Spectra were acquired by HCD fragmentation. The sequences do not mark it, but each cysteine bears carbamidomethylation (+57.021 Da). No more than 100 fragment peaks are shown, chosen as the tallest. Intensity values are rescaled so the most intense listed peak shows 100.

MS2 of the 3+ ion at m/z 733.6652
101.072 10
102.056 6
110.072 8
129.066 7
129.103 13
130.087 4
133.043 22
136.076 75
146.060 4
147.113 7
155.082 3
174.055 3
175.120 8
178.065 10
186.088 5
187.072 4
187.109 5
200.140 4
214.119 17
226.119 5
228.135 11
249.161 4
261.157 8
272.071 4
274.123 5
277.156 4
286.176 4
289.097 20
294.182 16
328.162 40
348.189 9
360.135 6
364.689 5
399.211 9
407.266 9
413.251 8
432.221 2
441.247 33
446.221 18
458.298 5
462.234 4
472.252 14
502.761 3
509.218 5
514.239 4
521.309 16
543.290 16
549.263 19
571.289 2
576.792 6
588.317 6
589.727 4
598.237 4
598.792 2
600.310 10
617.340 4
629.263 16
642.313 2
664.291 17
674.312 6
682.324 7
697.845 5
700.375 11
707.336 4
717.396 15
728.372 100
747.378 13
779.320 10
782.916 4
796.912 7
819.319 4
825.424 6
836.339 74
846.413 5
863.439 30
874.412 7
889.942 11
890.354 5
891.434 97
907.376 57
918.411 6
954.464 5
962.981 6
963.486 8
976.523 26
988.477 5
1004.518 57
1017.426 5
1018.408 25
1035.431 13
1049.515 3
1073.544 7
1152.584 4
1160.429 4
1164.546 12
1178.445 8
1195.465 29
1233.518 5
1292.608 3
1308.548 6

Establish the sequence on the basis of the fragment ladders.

In neutral form, the 3+ precursor at m/z 733.6652 has a mass of 2197.974 Da.

y-ion ladder, read starting at the C-terminus, from H2O plus a proton (19.018):
y1 147.113: +128.095 = K
y2 261.157: +114.044 = N
y3 348.189: +87.032 = S
y4 462.234: +114.045 = N
y5 549.263: +87.029 = S
y6 664.291: +115.028 = D
y7 779.320: +115.029 = D
y8 836.339: +57.019 = G
y9 907.376: +71.037 = A
y10 1035.431: +128.055 = Q
y11 1195.465: +160.034 = C(+57.02)
y12 1308.548: +113.083 = L/I
From the last y ion to the intact peptide (MH+): 890.43 = an unread stretch

b series, read from the N-terminus, starting from a proton (1.007):
b ion 472.252: +471.245 = an unread stretch
b ion 543.290: +71.038 = A
b ion 600.310: +57.020 = G
b ion 728.372: +128.062 = Q
b ion 891.434: +163.062 = Y
b ion 1004.518: +113.084 = L/I
b ion 1164.546: +160.028 = C(+57.02)
b ion 1292.608: +128.062 = Q

So far the sequence reads (471.245 Da)AGQYLCQAGDDSNSNK, with masses in place of the unread parts. Leu and Ile weigh the same, so both are written L.

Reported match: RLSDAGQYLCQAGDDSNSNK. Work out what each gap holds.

- RLSD: calculated 471.244, observed 471.245
Its calculated mass is 2197.966 Da, and the precursor gives 2197.974.

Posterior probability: 0.99
Fragment assignments: 101.072 imm(Q), 129.066 internal AG, 129.103 y1-H2O, 130.087 y1-NH3, 133.043 imm(C(cam)), 136.076 imm(Y), 147.113 y1, 186.088 internal GQ, 187.072 internal DA, 249.161 internal YL-CO, 261.157 y2, 274.123 internal LC, 277.156 internal YL, 289.097 internal CQ, 348.189 y3, 360.135 internal CQA, 364.689 b7 2+, 446.221 b8 2+, 462.234 y4, 472.252 b4, 502.761 b9 2+, 509.218 y10-H2O 2+, 543.290 b5, 549.263 y5, 589.727 y11-NH3 2+, 598.237 y11 2+, 600.310 b6, 664.291 y6, 682.324 b12 2+, 700.375 a7, 728.372 b7, 779.320 y7, 819.319 y8-NH3, 836.339 y8, 863.439 a8, 874.412 b8-NH3, 890.354 y9-NH3, 891.434 b8, 907.376 y9, 976.523 a9, 1004.518 b9, 1017.426 y10-H2O, 1018.408 y10-NH3, 1035.431 y10, 1164.546 b10, 1178.445 y11-NH3, 1195.465 y11, 1292.608 b11, 1308.548 y12